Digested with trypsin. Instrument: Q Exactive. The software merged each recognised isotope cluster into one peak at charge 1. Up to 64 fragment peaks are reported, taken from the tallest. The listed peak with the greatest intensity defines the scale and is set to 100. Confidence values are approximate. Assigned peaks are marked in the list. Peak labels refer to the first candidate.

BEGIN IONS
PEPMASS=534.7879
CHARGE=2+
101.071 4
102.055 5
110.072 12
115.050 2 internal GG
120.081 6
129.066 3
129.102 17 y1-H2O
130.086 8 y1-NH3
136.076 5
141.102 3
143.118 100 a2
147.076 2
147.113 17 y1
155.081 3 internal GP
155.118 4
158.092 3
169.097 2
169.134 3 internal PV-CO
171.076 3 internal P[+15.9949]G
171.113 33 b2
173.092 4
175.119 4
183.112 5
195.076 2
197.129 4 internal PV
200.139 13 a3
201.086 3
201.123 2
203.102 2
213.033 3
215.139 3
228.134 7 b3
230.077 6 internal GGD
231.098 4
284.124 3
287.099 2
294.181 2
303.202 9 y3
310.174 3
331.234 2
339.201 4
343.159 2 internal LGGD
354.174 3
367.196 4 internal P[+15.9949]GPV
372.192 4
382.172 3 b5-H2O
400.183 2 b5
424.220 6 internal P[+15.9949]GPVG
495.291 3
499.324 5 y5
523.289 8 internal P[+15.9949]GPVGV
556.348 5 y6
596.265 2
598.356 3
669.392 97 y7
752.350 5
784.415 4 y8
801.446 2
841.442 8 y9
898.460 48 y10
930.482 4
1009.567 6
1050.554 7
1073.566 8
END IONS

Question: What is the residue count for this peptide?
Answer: 12 residues long.

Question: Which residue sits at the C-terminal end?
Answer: Residue: lysine (K).

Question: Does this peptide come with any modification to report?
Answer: Yes, record oxidation on P6.

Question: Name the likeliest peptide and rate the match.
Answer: GLGGDP[+15.9949]GPVGVK [0.90]

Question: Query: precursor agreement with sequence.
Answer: The m/z should be 534.7878 in theory, so the error is +0.1 ppm.

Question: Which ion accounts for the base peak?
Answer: At m/z 143.118: a2, corresponding to the first 2 residues (GL), charge 1+, minus CO.

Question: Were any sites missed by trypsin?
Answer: No.